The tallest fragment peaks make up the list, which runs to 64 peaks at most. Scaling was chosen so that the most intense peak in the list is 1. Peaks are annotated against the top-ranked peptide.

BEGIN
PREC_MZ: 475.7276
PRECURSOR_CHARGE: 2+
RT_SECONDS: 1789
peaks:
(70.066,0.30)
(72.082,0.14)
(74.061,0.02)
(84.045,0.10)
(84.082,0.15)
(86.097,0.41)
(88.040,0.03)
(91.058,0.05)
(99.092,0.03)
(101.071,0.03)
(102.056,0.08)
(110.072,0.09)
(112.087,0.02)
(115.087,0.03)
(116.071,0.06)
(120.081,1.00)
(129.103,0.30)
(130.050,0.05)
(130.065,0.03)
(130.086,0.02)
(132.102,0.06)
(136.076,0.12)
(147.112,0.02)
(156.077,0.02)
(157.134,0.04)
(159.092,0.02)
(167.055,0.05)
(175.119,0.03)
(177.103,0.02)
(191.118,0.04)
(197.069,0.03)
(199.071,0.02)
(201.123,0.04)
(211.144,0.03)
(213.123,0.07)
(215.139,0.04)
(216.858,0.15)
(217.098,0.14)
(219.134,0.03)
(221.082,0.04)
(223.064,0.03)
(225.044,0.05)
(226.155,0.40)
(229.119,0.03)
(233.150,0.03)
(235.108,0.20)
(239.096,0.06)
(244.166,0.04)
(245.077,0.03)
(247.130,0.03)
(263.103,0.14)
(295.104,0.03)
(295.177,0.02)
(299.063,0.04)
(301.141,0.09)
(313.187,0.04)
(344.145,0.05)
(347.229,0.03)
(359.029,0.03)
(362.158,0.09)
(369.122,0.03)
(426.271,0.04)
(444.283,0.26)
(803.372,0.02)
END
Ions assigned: y1+ = 132.10, y2+ = 219.13, y3+ = 347.23, y4+ = 444.28, y7+ = 803.37, b2+ = 263.10, y2-H2O+ = 201.12, y4-H2O+ = 426.27, a2+ = 235.11, internal PK = 226.16, internal DE = 245.08, internal PKS-H2O = 295.18, internal PKS = 313.19, imm. P = 70.07, imm. E-H2O = 84.05, imm. K-NH3 = 84.08, imm. L/I = 86.10, imm. D = 88.04, imm. E = 102.06, imm. F = 120.08
Best hit: FDEDPKSL
Conf.: 0.99
Mods: none; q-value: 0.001; From protein: Lipase domain-containing protein (HERILL_LOCUS2620, A0A7R8UG51); Taxon: Hermetia illucens; Precursor neutral mass: 949.441 Da

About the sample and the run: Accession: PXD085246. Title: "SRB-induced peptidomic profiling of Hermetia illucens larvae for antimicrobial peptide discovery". The sample was taken from Hermetia illucens. Conditions of this sample: material: whole larvae; time: fifth-instar larvae, 24 h after challenge; treatment: untreated control; extract: 8 M urea lysate, ultrafiltration filtrate (peptides). No enzymatic digestion preceded the measurement of these peptides. Mass spectrometer Q Exactive HF-X, fragmentation HCD.